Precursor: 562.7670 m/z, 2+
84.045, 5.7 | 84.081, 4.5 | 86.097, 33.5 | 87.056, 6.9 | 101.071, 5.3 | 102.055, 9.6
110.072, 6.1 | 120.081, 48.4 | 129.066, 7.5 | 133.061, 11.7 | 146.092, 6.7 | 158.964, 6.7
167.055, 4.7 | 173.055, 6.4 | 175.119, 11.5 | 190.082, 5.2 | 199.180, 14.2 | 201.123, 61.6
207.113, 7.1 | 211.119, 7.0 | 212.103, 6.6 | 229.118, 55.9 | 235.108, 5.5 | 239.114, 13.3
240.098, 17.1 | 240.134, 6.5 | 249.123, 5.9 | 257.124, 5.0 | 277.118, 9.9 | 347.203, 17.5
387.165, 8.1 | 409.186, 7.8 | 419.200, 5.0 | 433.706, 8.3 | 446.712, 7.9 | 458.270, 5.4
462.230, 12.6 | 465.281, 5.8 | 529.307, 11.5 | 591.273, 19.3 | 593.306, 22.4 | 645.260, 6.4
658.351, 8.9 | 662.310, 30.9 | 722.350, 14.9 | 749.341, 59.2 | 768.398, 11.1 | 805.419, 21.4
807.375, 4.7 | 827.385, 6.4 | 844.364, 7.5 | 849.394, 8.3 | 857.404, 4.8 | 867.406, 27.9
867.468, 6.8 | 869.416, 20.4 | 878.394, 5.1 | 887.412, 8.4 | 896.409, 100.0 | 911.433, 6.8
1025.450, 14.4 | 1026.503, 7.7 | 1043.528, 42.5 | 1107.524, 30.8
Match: VEFSAEDATR
P(correct): 0.99
Modifications: none
Elemental formula: C47H73N13O19
Theoretical neutral mass: 1123.5146 Da
Mass error: +4.3 ppm
Share of listed intensity explained: 49%
Taxon: Nitrososphaera viennensis
Observed mass: 1123.519 Da
Order taken from the database: A8-T9
Fragment matches:
- imm E-H2O, 84.045
- imm E, 102.055
- imm F, 120.081
- y1, 175.119
- a2, 201.123
- int FS-CO, 207.113
- b2, 229.118
- int FS, 235.108
- int EF-CO, 249.123
- int EF, 277.118
- y3, 347.203
- y4, 462.230
- y5, 591.273
- y6, 662.310
- y7, 749.341
- y8-H2O, 878.394
- y8, 896.409
- y9, 1025.450

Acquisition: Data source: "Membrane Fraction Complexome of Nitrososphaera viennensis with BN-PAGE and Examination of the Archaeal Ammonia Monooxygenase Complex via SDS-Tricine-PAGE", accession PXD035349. The sample originates from Nitrososphaera viennensis EN76. Proteins were proteolysed with trypsin. These spectra were measured on Q Exactive HF. Multiply charged fragments may be listed at their singly charged m/z, since the data were charge-deconvoluted.